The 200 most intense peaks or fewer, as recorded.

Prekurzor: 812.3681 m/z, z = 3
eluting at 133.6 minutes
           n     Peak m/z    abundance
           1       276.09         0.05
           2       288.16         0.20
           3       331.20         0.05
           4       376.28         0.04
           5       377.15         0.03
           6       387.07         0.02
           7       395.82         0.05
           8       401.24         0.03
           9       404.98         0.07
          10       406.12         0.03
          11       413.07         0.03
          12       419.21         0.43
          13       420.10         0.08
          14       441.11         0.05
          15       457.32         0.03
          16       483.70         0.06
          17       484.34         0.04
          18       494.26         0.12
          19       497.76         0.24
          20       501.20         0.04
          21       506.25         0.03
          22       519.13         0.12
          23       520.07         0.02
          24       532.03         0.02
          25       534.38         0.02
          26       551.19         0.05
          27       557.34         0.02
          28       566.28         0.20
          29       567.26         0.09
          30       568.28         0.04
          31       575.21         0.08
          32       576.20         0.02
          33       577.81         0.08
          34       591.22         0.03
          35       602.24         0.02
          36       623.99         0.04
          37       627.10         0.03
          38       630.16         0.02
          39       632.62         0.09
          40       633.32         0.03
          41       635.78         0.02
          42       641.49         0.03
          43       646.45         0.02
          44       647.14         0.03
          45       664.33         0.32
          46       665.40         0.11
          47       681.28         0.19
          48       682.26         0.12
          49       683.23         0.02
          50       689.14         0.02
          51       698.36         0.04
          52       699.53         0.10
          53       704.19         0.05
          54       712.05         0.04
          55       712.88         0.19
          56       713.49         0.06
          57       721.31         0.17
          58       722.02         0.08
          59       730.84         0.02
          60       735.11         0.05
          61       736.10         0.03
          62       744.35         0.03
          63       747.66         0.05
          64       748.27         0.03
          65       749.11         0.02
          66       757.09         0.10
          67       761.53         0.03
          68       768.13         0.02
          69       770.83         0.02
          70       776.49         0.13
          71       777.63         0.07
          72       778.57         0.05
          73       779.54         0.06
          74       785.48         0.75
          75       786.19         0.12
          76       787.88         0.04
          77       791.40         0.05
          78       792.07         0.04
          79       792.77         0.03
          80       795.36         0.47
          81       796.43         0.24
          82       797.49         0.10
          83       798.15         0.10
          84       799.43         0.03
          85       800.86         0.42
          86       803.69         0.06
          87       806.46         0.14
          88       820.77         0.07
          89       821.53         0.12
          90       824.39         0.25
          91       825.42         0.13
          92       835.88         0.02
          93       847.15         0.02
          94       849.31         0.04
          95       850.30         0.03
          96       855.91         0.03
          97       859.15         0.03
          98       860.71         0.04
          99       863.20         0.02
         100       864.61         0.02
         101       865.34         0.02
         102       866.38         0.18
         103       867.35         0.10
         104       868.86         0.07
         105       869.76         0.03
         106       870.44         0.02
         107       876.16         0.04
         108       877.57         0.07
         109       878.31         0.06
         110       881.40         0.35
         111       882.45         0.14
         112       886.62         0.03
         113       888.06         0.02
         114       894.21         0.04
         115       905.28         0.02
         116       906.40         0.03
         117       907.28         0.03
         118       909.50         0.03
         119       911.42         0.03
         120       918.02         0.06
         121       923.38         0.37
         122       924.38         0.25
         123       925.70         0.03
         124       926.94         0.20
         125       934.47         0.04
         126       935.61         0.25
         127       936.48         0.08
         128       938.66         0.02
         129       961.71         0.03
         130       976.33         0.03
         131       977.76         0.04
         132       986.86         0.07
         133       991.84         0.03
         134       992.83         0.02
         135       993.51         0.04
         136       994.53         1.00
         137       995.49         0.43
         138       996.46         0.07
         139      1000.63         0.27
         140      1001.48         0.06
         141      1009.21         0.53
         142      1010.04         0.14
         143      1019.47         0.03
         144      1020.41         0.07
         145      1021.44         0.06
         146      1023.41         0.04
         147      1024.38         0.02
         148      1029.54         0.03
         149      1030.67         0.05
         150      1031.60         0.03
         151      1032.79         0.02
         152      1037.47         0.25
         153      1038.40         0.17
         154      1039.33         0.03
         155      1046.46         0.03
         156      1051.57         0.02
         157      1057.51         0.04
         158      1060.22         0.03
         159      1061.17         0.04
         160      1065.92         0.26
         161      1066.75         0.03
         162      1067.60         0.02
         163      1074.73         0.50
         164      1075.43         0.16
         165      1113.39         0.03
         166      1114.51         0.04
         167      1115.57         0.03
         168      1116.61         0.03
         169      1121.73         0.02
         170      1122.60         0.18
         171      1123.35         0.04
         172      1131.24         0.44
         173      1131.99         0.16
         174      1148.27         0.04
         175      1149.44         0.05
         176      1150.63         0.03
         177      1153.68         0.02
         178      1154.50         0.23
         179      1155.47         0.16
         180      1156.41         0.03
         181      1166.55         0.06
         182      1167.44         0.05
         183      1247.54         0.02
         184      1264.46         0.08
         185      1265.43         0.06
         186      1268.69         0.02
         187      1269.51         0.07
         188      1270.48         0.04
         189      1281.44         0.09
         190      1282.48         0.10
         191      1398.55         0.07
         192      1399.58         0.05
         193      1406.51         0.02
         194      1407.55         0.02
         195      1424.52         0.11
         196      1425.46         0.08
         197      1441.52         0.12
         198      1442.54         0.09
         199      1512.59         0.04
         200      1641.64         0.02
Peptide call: [TMT6plex]-TYGLC[Carbamidomethyl]GIC[Carbamidomethyl]DENGANDFMLR (99%)
Modified residues: a TMT 6/10/11-plex tag on the N-terminus, carbamidomethylation on C5 and carbamidomethylation on C8
Molecular formula: C99[13C]4H160N27[15N]O34S3
Intensity explained: 57%
Backbone bonds with an ion: 18 of 18
From protein: von Willebrand factor (VWF, P04275)
Location: 2081-2099
Neutral mass: 2434.082 Da
Order not shown by the fragments: none
Identified fragments: 288.16 = y2+ | 419.21 = y3+ | 566.28 = y4+ | 681.28 = y5+ | 795.36 = y6+ | 866.38 = y7+ | 923.38 = y8+ | 1037.47 = y9+ | 519.13 = y9++ | 1166.55 = y10+ | 1281.44 = y11+ | 1441.52 = y12+ | 721.31 = y12++ | 331.20 = b1+ | 494.26 = b2+ | 551.19 = b3+ | 664.33 = b4+ | 824.39 = b5+ | 881.40 = b6+ | 994.53 = b7+ | 497.76 = b7++ | 1154.50 = b8+ | 577.81 = b8++ | 1269.51 = b9+ | 1398.55 = b10+ | 1512.59 = b11+ | 757.09 = b11++ | 785.48 = b12++ | 935.61 = b15++ | 1009.21 = b16++ | 1074.73 = b17++ | 1131.24 = b18++ | 1424.52 = y12-NH3+ | 776.49 = b12-H2O++ | 420.10 = y3+ isotope | 567.26 = y4+ isotope | 665.40 = b4+ isotope | 825.42 = b5+ isotope | 867.35 = y7+ isotope | 882.45 = b6+ isotope | 924.38 = y8+ isotope | 995.49 = b7+ isotope | 1038.40 = y9+ isotope | 1155.47 = b8+ isotope | 1167.44 = y10+ isotope | 1270.48 = b9+ isotope | 1399.58 = b10+ isotope | 1425.46 = y12-NH3+ isotope | 1442.54 = y12+ isotope

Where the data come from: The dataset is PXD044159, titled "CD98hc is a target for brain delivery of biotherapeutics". Sample organism: Homo sapiens. The peptides result from digestion with trypsin. Recorded with CID fragmentation (instrument: Orbitrap Fusion). Fragment tolerance: 0.5 m/z.